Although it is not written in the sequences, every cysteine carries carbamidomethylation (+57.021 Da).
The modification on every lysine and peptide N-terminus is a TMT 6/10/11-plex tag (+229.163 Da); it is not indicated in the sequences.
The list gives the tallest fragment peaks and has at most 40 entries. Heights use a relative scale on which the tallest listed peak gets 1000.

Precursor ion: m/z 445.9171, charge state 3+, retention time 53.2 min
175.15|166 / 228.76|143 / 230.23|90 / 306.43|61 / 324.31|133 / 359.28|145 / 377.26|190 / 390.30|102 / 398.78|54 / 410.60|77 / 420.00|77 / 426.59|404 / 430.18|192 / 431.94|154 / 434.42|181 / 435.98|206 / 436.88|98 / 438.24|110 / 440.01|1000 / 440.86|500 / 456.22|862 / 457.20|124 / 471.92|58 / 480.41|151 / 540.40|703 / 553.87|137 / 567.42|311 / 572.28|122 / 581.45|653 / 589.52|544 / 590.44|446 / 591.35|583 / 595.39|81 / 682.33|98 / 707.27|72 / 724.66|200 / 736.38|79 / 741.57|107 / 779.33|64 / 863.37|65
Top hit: FYPSRPPSR
Assignment confidence: almost certain, 99%
Modified residues: only the fixed ones
Calculated mass: 1334.7298 Da
Error: -0.3 ppm
Matched intensity: 49%
Cleavages seen: 5 of 8
Species: Paratrimastix pyriformis
Residues whose order the peaks leave open: P3-R5, P7-S8
Fragment assignments: y1 = 175.15, y4^2 = 228.76, y3 = 359.28, b1 = 377.26, y7^2 = 398.78, b5-H2O^2 = 431.94, y4-H2O = 438.24, precursor-H2O^3 = 440.01, y4 = 456.22, y4 iso1 = 457.20, y8^2 or b6-H2O^2 = 480.41, b2 = 540.40, b8-H2O^2 = 572.28, b8^2 = 581.45, y5-NH3 = 595.39

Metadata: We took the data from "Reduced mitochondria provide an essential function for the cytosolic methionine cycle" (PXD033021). The biological material was derived from Paratrimastix pyriformis. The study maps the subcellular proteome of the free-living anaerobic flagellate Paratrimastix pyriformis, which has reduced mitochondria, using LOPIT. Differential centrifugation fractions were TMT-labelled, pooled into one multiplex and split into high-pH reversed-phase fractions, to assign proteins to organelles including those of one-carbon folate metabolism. Sample details: material: cells; tmt channels: differential centrifugation subcellular fractions (LOPIT). For digestion, trypsin was used. Peptides were fragmented with CID and the spectra were recorded on Orbitrap Fusion. MS2 resolution: low (0.5 m/z tolerance).